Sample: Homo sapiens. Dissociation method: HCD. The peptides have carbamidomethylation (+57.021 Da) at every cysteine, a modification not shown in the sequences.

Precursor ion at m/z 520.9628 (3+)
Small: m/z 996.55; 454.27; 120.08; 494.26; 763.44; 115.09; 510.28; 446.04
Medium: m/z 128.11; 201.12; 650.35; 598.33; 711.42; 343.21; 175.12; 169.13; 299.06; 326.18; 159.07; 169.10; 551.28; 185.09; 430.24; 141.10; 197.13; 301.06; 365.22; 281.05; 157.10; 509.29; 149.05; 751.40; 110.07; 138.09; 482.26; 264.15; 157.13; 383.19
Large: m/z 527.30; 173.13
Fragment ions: y1 (175.12), y3 (343.21), y4 (430.24), y5 (527.30), y5 2+ (264.15), y6 (598.33), y7 (711.42), y10 (996.55), b2 (201.12), b8 (751.40), y5-H2O (509.29), a2 (173.13), internal PA-CO (141.10), internal GV (157.10), internal PA (169.10), internal PV-CO (169.13), internal PS (185.09), internal PV (197.13), internal PAPV (365.22), internal PVEG (383.19), internal PVEGV (482.26), internal PAPVE (494.26), internal PAPVEG (551.28)
Candidate peptides:
1. VTPAPVEGVLAPSPAR, confident
Modified residues: none
Elemental formula: C70H117N19O21
Cleavages seen: 9 of 15
Species: Homo sapiens
Observed mass: 1559.867 Da
Order not shown by the fragments: V1-T2, P3-V6, E7-G8, P14-A15